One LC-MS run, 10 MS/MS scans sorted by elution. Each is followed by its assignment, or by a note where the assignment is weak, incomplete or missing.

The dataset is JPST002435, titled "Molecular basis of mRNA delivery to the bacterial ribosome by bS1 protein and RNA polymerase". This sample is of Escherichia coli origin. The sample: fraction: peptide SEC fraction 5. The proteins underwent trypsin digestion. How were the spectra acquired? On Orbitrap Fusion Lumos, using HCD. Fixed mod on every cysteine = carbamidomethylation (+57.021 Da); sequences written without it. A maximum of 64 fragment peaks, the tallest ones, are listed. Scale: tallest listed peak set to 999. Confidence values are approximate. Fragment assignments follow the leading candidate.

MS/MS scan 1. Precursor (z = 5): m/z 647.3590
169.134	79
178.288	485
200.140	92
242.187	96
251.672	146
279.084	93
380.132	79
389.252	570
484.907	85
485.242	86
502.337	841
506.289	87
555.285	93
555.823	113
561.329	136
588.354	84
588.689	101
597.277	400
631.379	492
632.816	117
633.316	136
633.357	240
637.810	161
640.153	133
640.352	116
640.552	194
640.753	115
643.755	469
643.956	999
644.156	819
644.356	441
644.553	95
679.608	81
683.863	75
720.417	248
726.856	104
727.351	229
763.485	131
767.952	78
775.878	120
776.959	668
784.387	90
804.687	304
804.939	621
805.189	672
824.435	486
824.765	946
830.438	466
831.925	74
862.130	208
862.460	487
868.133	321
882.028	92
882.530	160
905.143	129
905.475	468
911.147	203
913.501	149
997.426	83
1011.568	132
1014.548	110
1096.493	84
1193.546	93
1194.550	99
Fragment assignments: 389.252: y3, 502.337: y4, 251.672: y4++, 631.379: y5, 720.417: y12++, 776.959: y13++, 882.028: y15++, 588.354: y15+++, 784.387: b13++, 830.438: b21+++, 868.133: b22+++, 911.147: b23+++, 767.952: y13-H2O++, 726.856: b12-H2O++, 727.351: b12-NH3++, 775.878: b13-NH3++, 831.925: b14-H2O++, 643.755: precursor-H2O^5, 643.956: precursor-NH3^5, 588.689: y15+++ 13C, 644.156: precursor-NH3^5 13C, 644.356: precursor-NH3^5 13C2, 644.553: precursor-NH3^5 13C3, 882.530: y15++ 13C
Candidate: QPE[Methyl]VKEEKPEFDPILLRPVDDLELTVR[Methyl] (outside chance, 5%); QPEVKE[Methyl]EKPEFDPILLRPVDDLELTVR[Methyl] (outside chance, 5%); QPEVKEE[Methyl]KPEFDPILLRPVDDLELTVR[Methyl] (outside chance, 5%); QPEVKEEKPE[Methyl]FDPILLRPVDDLELTVR[Methyl] (outside chance, 5%)
The doubt is over which residue is modified.
Precursor neutral mass: 3231.759 Da

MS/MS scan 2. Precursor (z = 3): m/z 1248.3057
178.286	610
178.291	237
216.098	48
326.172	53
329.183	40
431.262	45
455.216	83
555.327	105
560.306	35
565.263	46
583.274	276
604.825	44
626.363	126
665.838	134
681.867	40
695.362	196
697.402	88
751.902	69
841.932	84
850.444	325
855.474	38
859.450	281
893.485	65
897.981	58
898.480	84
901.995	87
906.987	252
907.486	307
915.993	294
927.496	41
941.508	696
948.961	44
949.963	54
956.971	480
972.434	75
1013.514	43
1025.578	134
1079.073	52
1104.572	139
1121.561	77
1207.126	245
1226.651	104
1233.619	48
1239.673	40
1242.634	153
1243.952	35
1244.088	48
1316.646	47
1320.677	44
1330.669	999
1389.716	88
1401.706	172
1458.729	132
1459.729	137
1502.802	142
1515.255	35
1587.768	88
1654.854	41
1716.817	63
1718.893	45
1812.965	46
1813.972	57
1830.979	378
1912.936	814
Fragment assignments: 431.262: y3, 560.306: y4, 941.508: y8, 1104.572: y9, 1233.619: y10, 1330.669: y11, 665.838: y11++, 1458.729: y12, 1587.768: y13, 1716.817: y14, 1912.936: y16, 956.971: y16++, 1013.514: y17++, 555.327: b6, 626.363: b7, 697.402: b8, 855.474: b10, 1025.578: b12, 1226.651: b14, 1389.716: b15, 695.362: b15++, 1502.802: b16, 751.902: b16++, 859.450: b18++, 1830.979: b19, 915.993: b19++, 1207.126: b24++, 1401.706: b27++, 1515.255: y27-NH3++, 604.825: b14-H2O++, 850.444: b18-H2O++, 1812.965: b19-H2O, 906.987: b19-H2O++, 907.486: b19-NH3++, 1242.634: precursor-NH3+++, 216.098: internal-NT, 326.172: internal-PVE, 329.183: internal-INT, 455.216: internal-PVEE, 583.274: internal-PVEEQ, 1459.729: y12 13C, 1813.972: b19-H2O 13C
Candidate: KGGVNVAAGTGISNYINTIPVEEQPEYPGNLELE[Methyl]R (favoured, 80%)
Precursor neutral mass: 3741.895 Da

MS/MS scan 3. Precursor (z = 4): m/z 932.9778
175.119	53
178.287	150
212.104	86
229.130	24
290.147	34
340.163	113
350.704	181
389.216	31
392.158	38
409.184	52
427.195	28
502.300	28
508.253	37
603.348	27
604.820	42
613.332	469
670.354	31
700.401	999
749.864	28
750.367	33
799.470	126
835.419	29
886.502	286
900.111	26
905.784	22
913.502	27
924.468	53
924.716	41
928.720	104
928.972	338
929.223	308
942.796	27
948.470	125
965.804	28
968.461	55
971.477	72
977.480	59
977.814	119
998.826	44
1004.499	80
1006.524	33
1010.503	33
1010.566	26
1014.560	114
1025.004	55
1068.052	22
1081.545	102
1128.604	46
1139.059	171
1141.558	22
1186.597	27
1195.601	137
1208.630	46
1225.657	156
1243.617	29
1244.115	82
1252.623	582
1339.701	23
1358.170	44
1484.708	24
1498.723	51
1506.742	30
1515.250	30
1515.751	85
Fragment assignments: 175.119: y1, 290.147: y2, 389.216: y3, 502.300: y4, 603.348: y5, 700.401: y6, 350.704: y6++, 799.470: y7, 886.502: y8, 1014.560: y9, 1128.604: y10, 1225.657: y11, 613.332: y11++, 1339.701: y12, 670.354: y12++, 1141.558: b10, 1498.723: b13, 749.864: b13++, 968.461: b17++, 1025.004: b18++, 1081.545: b19++, 1139.059: b20++, 1195.601: b21++, 1252.623: b22++, 835.419: b22+++, 1358.170: b24++, 905.784: b24+++, 948.470: b25+++, 977.480: b26+++, 1515.250: b27++, 1010.503: b27+++, 1208.630: y11-NH3, 604.820: y11-NH3++, 1186.597: b21-H2O++, 1243.617: b22-H2O++, 1244.115: b22-NH3++, 1506.742: b27-NH3++, 928.720: precursor-NH3++++, 212.104: internal-NP, 340.163: internal-PNQ, 427.195: internal-PNQS, 750.367: b13++ 13C, 928.972: precursor-NH3++++ 13C, 929.223: precursor-NH3++++ 13C2, 977.814: b26+++ 13C, 1515.751: b27++ 13C
Candidate: GVSFE[Methyl]IEHVEKDNPPQDLIDLNPNQSVPTLVDR (outside chance, 30%); GVSFEIE[Methyl]HVEKDNPPQDLIDLNPNQSVPTLVDR (outside chance, 30%); GVSFEIEHVE[Methyl]KDNPPQDLIDLNPNQSVPTLVDR (outside chance, 25%)
The doubt is over which residue is modified.
From protein: Stringent starvation protein A (sspA, P0ACA5)
Protein positions: 33-65
Protein's organism: Escherichia coli
Precursor neutral mass: 3727.882 Da

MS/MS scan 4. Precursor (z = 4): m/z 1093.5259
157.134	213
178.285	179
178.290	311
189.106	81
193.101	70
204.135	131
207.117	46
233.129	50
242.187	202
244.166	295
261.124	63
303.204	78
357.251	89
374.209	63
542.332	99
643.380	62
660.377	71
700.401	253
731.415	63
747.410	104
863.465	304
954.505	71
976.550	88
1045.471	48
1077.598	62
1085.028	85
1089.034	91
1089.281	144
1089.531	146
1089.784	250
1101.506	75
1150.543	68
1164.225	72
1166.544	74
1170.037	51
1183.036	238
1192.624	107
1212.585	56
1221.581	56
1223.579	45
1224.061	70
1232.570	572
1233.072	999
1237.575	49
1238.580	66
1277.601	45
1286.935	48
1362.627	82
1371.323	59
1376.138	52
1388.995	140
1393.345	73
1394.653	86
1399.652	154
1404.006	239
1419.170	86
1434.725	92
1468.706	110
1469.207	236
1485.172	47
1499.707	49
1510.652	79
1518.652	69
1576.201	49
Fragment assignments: 244.166: y2, 357.251: y3, 542.332: y5, 643.380: y6, 700.401: y7, 863.465: y8, 976.550: y9, 1077.598: y10, 1192.624: y11, 1434.725: y13, 1101.506: b19++, 1183.036: b20++, 1232.570: b21++, 1362.627: b23++, 1419.170: b24++, 1468.706: b25++, 1224.061: b21-NH3++, 157.134: a2, 1089.034: precursor-NH3++++, 374.209: internal-PYL, 1089.281: precursor-NH3++++ 13C, 1089.531: precursor-NH3++++ 13C2, 1089.784: precursor-NH3++++ 13C3, 1233.072: b21++ 13C, 1469.207: b25++ 13C
Candidate: ALSQFMLDLHTEQHGYSENYVPYLVNQDTLYGTGQLPK at M+1 (uncertain, 40%); ALSQFMLDLHTEQHGYSENYVPYLVN[Deamidated]QDTLYGTGQLPK (outside chance, 30%); ALSQFMLDLHTEQHGYSENYVPYLVNQ[Deamidated]DTLYGTGQLPK (outside chance, 10%)
From protein: Serine--tRNA ligase (serS, P0A8L3)
Protein positions: 175-212
Protein's organism: Escherichia coli
Precursor neutral mass: 4370.074 Da (M+1 peak)

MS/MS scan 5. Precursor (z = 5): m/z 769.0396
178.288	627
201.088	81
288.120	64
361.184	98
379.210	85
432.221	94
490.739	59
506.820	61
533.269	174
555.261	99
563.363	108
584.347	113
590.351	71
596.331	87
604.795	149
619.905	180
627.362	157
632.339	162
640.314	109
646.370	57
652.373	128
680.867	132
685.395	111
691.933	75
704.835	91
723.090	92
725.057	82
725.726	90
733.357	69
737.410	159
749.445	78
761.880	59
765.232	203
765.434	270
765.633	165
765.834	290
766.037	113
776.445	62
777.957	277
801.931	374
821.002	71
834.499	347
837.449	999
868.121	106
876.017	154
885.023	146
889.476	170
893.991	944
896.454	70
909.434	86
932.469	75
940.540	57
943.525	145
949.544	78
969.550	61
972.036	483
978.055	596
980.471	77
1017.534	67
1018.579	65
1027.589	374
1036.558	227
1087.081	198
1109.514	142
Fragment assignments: nothing assigned
Candidate: unknown
Precursor neutral mass: 3840.162 Da

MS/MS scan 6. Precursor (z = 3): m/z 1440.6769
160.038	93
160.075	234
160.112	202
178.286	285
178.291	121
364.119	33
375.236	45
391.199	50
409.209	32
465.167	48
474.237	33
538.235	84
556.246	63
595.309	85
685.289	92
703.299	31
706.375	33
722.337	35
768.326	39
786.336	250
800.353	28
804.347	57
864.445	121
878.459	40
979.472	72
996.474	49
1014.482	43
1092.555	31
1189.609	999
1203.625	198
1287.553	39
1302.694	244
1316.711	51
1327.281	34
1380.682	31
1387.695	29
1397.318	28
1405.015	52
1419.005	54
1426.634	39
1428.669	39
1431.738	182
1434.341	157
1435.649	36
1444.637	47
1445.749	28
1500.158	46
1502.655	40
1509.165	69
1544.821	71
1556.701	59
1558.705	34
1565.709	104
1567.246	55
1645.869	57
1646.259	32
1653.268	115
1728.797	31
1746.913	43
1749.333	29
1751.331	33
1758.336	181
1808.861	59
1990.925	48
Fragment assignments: nothing assigned
Candidate: unknown
Precursor neutral mass: 4319.009 Da

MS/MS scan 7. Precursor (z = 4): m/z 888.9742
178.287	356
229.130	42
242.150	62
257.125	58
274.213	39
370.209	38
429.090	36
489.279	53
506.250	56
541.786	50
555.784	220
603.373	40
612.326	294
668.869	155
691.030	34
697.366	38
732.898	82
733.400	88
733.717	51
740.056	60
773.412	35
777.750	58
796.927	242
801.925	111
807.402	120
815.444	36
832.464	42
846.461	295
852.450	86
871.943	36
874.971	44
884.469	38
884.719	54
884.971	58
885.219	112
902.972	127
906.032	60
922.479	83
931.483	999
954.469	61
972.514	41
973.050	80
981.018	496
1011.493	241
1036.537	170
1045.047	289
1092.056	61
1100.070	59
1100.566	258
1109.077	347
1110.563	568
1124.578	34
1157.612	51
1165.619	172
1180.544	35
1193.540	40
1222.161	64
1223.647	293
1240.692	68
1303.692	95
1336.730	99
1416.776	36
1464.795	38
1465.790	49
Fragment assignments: 603.373: y5, 1303.692: y11, 1416.776: y12, 773.412: y13++, 801.925: y14++, 852.450: y15++, 902.972: y16++, 931.483: y17++, 981.018: y18++, 1045.047: y19++, 1109.077: y20++, 1165.619: y21++, 1222.161: y22++, 807.402: b7, 954.469: b8, 1011.493: b9, 506.250: b9++, 1110.563: b10, 555.784: b10++, 1223.647: b11, 612.326: b11++, 1336.730: b12, 668.869: b12++, 1464.795: b13, 732.898: b13++, 796.927: b14++, 846.461: b15++, 874.971: b16++, 922.479: y17-H2O++, 1036.537: y19-NH3++, 1100.070: y20-H2O++, 1100.566: y20-NH3++, 884.469: precursor-H2O++++, 884.719: precursor-NH3++++, 229.130: internal-QQ-CO, 242.150: internal-LQ, 257.125: internal-QQ, 370.209: internal-LQQ, 733.400: b13++ 13C, 884.971: precursor-NH3++++ 13C, 885.219: precursor-NH3++++ 13C2, 1465.790: b13 13C
Candidate: VLDHQDVFGVLLQQVGTTGEIHDYTALISE[Methyl]LK (uncertain, 55%); VLDHQDVFGVLLQQVGTTGEIHDYTALISELK[Methyl] (outside chance, 15%)
The doubt is over which residue is modified.
Precursor neutral mass: 3551.868 Da

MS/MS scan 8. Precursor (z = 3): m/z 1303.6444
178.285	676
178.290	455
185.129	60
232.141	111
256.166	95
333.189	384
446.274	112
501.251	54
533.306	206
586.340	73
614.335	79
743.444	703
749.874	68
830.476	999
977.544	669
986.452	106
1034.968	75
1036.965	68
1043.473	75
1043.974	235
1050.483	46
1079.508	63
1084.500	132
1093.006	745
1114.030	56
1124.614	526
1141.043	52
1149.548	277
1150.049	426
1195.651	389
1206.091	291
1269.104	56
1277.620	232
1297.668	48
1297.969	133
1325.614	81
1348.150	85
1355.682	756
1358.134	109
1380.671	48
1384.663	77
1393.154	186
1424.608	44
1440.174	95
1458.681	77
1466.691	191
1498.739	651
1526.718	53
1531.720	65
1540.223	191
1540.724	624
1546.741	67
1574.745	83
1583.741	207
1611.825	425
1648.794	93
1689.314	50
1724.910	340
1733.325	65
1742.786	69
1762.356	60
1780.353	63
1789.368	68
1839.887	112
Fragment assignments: 232.141: y2, 333.189: y3, 446.274: y4, 533.306: y5, 743.444: y7, 830.476: y8, 977.544: y9, 1124.614: y10, 1195.651: y11, 1355.682: y12, 749.874: y13++, 1611.825: y14, 1724.910: y15, 185.129: b2, 256.166: b3, 501.251: b6, 614.335: b7, 1384.663: b15, 1742.786: b18, 986.452: b20++, 1043.473: b21++, 1093.006: b22++, 1149.548: b23++, 1206.091: b24++, 1277.620: b25++, 1393.154: b27++, 1466.691: b28++, 1540.223: b29++, 1583.741: b30++, 1034.968: b21-NH3++, 1084.500: b22-NH3++, 1141.043: b23-NH3++, 1269.104: b25-NH3++, 1531.720: b29-NH3++, 1780.353: b34-NH3++, 586.340: a7, 1297.969: precursor-NH3+++, 1150.049: b23++ 13C, 1540.724: b29++ 13C
Candidate: ALAMGGIFGGEHSGVNDETQNVLLE[Methyl]CAFFSPLSITGR (probable, 90%)
PTMs: methylation on E25
From protein: Phenylalanine--tRNA ligase beta subunit (pheT, Q8XE32)
Protein positions: 310-346
Protein's organism: Escherichia coli
Precursor neutral mass: 3907.911 Da

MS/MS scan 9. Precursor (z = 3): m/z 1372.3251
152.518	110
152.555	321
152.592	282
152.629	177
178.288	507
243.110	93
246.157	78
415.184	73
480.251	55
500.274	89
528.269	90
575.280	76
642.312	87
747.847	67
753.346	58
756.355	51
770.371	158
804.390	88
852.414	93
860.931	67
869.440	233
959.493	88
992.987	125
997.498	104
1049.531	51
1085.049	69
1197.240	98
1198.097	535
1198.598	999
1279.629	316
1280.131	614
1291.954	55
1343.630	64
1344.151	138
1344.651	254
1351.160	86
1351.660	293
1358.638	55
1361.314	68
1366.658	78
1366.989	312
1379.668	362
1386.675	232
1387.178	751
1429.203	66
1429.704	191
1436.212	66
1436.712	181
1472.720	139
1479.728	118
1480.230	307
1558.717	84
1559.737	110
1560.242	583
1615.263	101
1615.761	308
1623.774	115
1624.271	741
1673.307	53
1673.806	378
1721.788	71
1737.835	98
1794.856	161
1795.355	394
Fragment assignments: 246.157: y2, 575.280: y5, 959.493: y8, 480.251: y8++, 747.847: y12++, 804.390: y13++, 860.931: y14++, 992.987: y16++, 1049.531: y17++, 1085.049: y18++, 1198.097: y20++, 1279.629: y21++, 1351.160: y22++, 1386.675: y23++, 1436.212: y24++, 1479.728: y25++, 1559.737: y26++, 1623.774: y27++, 1673.307: y28++, 415.184: b4, 528.269: b5, 642.312: b6, 770.371: b7, 869.440: b8, 997.498: b9, 1343.630: b12, 1615.263: y27-NH3++, 753.346: b7-NH3, 852.414: b8-NH3, 500.274: a5, 1366.658: precursor-NH3+++, 1198.598: y20++ 13C, 1280.131: y21++ 13C, 1366.989: precursor-NH3+++ 13C, 1387.178: y23++ 13C, 1436.712: y24++ 13C, 1480.230: y25++ 13C, 1615.761: y27-NH3++ 13C
Candidate: IEDGINQVQCSVAE[Methyl]YPEAITYLLEQYDRVEAEEAR (probable, 85%)
PTMs: methylation on E14
From protein: RNA polymerase sigma factor RpoD (rpoD, P00579)
Protein positions: 123-157
Protein's organism: Escherichia coli
Precursor neutral mass: 4113.953 Da

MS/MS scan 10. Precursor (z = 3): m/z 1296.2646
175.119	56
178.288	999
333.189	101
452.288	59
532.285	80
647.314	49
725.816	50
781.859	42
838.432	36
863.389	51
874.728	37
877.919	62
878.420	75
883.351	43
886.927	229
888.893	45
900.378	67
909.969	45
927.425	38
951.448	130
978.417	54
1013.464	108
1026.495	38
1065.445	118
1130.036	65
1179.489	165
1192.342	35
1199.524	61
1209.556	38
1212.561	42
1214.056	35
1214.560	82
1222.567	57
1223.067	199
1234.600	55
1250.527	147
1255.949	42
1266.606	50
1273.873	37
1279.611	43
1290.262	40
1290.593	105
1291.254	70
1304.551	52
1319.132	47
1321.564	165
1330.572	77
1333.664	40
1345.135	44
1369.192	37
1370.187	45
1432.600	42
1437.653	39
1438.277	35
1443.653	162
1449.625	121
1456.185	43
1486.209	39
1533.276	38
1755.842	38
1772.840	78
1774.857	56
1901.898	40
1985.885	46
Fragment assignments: 175.119: y1, 333.189: y3, 532.285: y5, 647.314: y6, 863.389: y8, 978.417: y9, 1065.445: y10, 1179.489: y11, 1250.527: y12, 1321.564: y13, 1449.625: y14, 781.859: y15++, 1772.840: y17, 886.927: y17++, 1901.898: y18, 951.448: y18++, 1222.567: y23++, 1437.653: y27++, 900.378: b8, 1013.464: b9, 1199.524: b11, 1330.572: b12, 1443.653: b13, 1985.885: b18, 1432.600: y14-NH3, 877.919: y17-H2O++, 878.420: y17-NH3++, 1214.056: y23-NH3++, 883.351: b8-NH3, 1290.262: precursor-H2O+++, 1290.593: precursor-NH3+++, 452.288: internal-PLLQ, 1214.560: y23-NH3++ 13C
Candidate: LSNDELN[Ammonia-loss]MLGEMIGEQDIEPLLQAANSDSEDAQSAR (outside chance, 35%); LSN[Ammonia-loss]DELNMLGEMIGEQDIEPLLQAANSDSEDAQSAR (outside chance, 35%)
The doubt is over which residue is modified.
Precursor neutral mass: 3885.772 Da